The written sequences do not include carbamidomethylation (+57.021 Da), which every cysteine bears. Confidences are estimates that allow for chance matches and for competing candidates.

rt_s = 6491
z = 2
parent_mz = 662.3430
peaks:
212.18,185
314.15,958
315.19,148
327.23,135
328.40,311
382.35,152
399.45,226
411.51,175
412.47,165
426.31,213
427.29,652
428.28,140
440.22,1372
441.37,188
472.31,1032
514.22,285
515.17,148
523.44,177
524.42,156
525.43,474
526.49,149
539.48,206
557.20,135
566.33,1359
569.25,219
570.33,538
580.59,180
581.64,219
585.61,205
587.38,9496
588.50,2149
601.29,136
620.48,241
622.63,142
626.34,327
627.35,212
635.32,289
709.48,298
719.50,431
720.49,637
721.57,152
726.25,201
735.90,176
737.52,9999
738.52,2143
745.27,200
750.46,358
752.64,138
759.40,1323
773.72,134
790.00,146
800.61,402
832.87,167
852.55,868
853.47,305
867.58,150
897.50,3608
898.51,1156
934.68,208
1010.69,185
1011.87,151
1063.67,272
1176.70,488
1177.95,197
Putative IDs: {"VDVLPNVDPNLE": "99%"}
PTMs: none
Molecular formula: C58H94N14O21
Explained intensity: 75%
Cleavages seen: 6 of 11
Protein: Spindle pole body component alp14 (alp14, O94534)
Location: 281-292
Order taken from the database: V1-V3, P5-V7, P9-N10
Fragment ions: [(737.52, "b7"), (587.38, "y5"), (897.50, "y8"), (588.50, "y5+i"), (738.52, "b7+i"), (898.51, "y8+i"), (472.31, "y4"), (314.15, "b3"), (852.55, "b8"), (427.29, "b4"), (720.49, "b7-NH3"), (570.33, "y5-NH3"), (1176.70, "b11"), (719.50, "b7-H2O"), (853.47, "b8+i"), (709.48, "a7"), (1063.67, "b10"), (620.48, "b6-H2O"), (399.45, "a4"), (569.25, "y5-H2O"), (721.57, "b7-NH3+i"), (428.28, "b4+i")]

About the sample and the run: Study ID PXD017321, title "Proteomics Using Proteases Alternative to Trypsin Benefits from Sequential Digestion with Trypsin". The sample analysed here came from Schizosaccharomyces pombe OY26. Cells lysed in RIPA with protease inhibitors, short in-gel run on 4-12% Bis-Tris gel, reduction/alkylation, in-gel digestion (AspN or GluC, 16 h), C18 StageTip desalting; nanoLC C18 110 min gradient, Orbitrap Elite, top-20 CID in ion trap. Sample conditions: strain: oy26; material: whole cell lysate; extract: in-gel digest with GluC. The peptides result from digestion with Glu-C. MS/MS on LTQ Orbitrap Elite, fragmentation by CID. Fragments were measured at unit resolution, so match them within 0.5 m/z.